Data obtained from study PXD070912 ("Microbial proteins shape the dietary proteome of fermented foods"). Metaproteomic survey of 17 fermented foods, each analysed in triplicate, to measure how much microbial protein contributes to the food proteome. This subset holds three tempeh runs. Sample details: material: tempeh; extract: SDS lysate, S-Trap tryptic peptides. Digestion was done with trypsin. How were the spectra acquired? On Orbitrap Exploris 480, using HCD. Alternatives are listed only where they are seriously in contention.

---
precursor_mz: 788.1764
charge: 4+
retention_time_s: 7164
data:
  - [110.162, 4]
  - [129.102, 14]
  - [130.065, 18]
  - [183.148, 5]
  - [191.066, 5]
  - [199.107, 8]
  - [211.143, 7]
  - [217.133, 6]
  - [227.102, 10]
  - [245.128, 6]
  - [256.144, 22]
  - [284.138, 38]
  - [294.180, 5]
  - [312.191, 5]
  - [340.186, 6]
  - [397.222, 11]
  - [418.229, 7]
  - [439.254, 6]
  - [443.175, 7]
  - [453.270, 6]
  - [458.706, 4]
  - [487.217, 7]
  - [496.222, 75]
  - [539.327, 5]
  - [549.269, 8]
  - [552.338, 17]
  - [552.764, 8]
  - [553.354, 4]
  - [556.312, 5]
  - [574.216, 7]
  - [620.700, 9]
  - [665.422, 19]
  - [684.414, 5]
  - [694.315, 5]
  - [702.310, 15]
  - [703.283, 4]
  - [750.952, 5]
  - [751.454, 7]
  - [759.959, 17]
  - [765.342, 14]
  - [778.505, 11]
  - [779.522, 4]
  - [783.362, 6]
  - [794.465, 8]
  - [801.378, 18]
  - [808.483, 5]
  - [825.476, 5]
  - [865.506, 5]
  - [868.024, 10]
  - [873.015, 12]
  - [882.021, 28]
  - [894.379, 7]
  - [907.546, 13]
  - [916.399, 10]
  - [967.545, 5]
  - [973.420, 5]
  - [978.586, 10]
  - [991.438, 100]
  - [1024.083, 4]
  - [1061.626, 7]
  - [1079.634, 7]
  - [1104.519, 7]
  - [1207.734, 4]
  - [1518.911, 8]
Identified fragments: 183.148 -> a(2)+ | 191.066 -> y(2)+ | 199.107 -> internal-PT | 211.143 -> b(2)+ | 217.133 -> internal-PF-CO | 227.102 -> internal-PE | 245.128 -> internal-PF | 256.144 -> internal-PW-CO | 284.138 -> internal-PW | 294.180 -> internal-PTL-H2O | 312.191 -> internal-PTL | 340.186 -> internal-PIE | 397.222 -> internal-PWL | 418.229 -> y(4)+ | 439.254 -> internal-PIEV | 443.175 -> internal-PETD | 453.270 -> b(4)+ | 487.217 -> y(9)-H2O++ | 496.222 -> y(9)++ | 549.269 -> y(5)+ | 552.338 -> b(5)+ | 552.764 -> y(10)++ | 556.312 -> internal-PTLPF | 574.216 -> internal-PETDM | 665.422 -> b(6)+ | 702.310 -> internal-PETDMK | 750.952 -> b(14)-H2O++ | 751.454 -> b(14)-H2O++ isotope | 759.959 -> b(14)++ | 765.342 -> y(7)+ | 778.505 -> b(7)+ | 808.483 -> b(15)++ | 873.015 -> b(16)-H2O++ | 882.021 -> b(16)++ | 894.379 -> y(8)+ | 907.546 -> b(8)+ | 973.420 -> y(9)-H2O+ | 978.586 -> b(9)+ | 991.438 -> y(9)+ | 1061.626 -> b(10)-H2O+ | 1079.634 -> b(10)+ | 1104.519 -> y(10)+ | 1207.734 -> b(11)+ | 1518.911 -> b(14)+
Ranked matches: {"IPIEVLLEATKPTLPFPWLPETDMKVDG": "high"}
PTMs: none
Chemical formula: C148H233N31O42S
Precursor mass error: -0.2 ppm
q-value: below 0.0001
Neutral mass: 3148.676 Da
Residues whose order the peaks leave open: I1-P2, I3-E4, P12-L14, P17-W18, T22-D23, K25-V26, D27-G28